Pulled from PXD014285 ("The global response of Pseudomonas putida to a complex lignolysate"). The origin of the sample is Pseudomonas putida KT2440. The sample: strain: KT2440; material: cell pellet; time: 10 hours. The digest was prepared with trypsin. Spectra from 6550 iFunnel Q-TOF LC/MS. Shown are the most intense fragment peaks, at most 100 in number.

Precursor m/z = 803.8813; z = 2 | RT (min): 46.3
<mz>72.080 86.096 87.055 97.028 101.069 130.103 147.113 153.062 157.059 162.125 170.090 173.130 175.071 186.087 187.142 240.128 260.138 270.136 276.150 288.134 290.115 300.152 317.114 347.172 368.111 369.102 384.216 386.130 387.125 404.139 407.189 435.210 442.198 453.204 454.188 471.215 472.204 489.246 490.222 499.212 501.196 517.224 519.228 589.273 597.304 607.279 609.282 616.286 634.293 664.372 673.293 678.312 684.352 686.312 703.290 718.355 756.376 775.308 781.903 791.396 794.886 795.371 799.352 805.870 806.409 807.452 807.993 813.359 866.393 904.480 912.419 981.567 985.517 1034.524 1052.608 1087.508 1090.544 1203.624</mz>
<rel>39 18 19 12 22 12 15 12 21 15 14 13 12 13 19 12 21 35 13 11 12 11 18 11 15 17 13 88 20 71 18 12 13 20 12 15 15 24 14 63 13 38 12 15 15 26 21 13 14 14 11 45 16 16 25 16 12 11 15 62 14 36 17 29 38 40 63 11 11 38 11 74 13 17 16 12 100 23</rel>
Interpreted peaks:
y1 +K	147.11
y5	607.28
y6 +A	678.31
y7 +I	791.40
y8 +I	904.48
y10 +GE	1090.54
y11 +I	1203.62
b4	404.14
b5 +I	517.22
b7 +GE	703.29
b4-H2O	386.13
b5-H2O	499.21
b8-NH3	799.35
a2	175.07
precursor-H2O++	794.89
precursor-NH3++	795.37
Imm-L/I	86.10
Imm-N	87.06
Possible peptides:
#1 SDNSIGEIIAEAMEK [confident]
Modified residues: none
Elemental formula: C66H111N17O27S
Monoisotopic mass: 1605.7556 Da
Precursor mass error: -4.7 ppm
Protein's organism: Pseudomonas putida
Measured neutral mass: 1605.748 Da
Termini: one end was not made by the enzyme